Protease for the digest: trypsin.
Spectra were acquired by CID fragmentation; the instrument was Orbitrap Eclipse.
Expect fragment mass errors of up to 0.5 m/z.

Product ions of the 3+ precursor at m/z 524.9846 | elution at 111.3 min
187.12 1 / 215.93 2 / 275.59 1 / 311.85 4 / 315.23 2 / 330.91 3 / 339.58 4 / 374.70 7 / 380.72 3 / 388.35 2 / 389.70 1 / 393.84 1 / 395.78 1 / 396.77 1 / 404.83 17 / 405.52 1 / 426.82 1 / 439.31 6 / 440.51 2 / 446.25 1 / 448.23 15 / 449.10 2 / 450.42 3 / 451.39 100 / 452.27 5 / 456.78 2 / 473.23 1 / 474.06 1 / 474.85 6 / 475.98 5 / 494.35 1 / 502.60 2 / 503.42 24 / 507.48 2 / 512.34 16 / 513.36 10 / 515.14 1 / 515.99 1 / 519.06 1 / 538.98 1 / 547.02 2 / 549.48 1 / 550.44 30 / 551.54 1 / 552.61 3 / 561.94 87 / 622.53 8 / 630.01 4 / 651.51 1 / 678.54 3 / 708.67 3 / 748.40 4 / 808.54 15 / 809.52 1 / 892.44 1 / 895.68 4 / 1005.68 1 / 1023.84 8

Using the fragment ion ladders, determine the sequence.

For precursor m/z 524.9846 and charge 3+: neutral mass 1571.932 Da.

y series, read from the C-terminus, beginning at water plus a proton (19.018):
y1 451.39: +432.37 = K(+304.21)
y2 550.44: +99.05 = V
y3 678.54: +128.10 = Q
What remains between the final y ion and the whole peptide (MH+)? 894.40 = a gap, not read here

b ions in order from the N-terminus, measured from a proton (1.007):
b? 622.53: +621.52 = a gap that fits M + W, after taking off the terminal +304.21 (order open)
b? 808.54: +186.01 = W
b? 895.68: +87.14 = S
(MH+ - H2O) less the final b ion: 659.25 = a gap, not read here

Combined: <621.52>WSQVK(tmtpro). These steps give only the mass of each gap.

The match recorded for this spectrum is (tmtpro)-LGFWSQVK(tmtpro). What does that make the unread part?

The gap of 621.52 is (tmtpro)-LGF, calculated 621.381.
Its calculated mass is 1571.932 Da, and the precursor gives 1571.932.

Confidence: 99%
Ions assigned:
mz,ion
451.39,y1
550.44,y2
678.54,y3
622.53,b3
311.85,b3²⁺
808.54,b4
404.83,b4²⁺
895.68,b5
448.23,b5²⁺
512.34,b6²⁺
561.94,b7²⁺
439.31,b5-H2O²⁺
503.42,b6-H2O²⁺
452.27,y1+i
551.54,y2+i
809.52,b4+i